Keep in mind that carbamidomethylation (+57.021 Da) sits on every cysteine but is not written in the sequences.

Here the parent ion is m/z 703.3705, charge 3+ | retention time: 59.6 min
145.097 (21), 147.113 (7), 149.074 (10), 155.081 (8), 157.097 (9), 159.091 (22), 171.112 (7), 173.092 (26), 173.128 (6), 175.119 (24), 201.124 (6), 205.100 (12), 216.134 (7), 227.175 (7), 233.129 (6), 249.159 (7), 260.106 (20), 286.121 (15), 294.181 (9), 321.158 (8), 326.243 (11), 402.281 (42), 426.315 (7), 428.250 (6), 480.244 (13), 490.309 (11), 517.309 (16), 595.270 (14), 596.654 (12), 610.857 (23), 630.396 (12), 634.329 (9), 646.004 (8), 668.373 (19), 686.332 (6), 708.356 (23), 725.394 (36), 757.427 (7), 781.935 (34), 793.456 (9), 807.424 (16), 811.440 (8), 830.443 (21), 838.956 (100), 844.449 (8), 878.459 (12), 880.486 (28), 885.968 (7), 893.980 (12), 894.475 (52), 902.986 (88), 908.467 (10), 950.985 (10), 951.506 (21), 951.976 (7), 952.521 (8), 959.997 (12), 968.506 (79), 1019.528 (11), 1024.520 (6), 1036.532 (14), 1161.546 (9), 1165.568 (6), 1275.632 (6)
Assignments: 145.097 a2 | 155.081 b2-H2O | 173.092 b2 | 175.119 y1 | 260.106 MQ internal | 286.121 b3-H2O | 402.281 y3 | 517.309 y4 | 610.857 y10++ | 630.396 y5 | 646.004 y16+++ | 668.373 y11++ | 725.394 y12++ | 781.935 y13++ | 793.456 y6 | 830.443 y14-NH3++ | 838.956 y14++ | 880.486 y7 | 893.980 y15-H2O++ | 894.475 y15-NH3++ | 902.986 y15++ | 959.997 y16-NH3++ | 968.506 y16++
Putative peptide: ATMQNLNDRLASYLDKVR
Match confidence: 99%
PTMs: none
Share of listed intensity explained: 64%
Bond coverage: 13 of 17
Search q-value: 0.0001
Measured neutral mass: 2107.090 Da
Residues the ladder does not order: A1-T2, R9-A11, K16-V17

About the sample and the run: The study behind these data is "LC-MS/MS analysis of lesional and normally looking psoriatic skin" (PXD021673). The origin of the sample is Homo sapiens. Sample conditions: material: healthy skin; clinical group: healthy volunteer. Proteins were subjected to digestion with trypsin. Spectra were acquired by HCD fragmentation; the instrument was Q Exactive.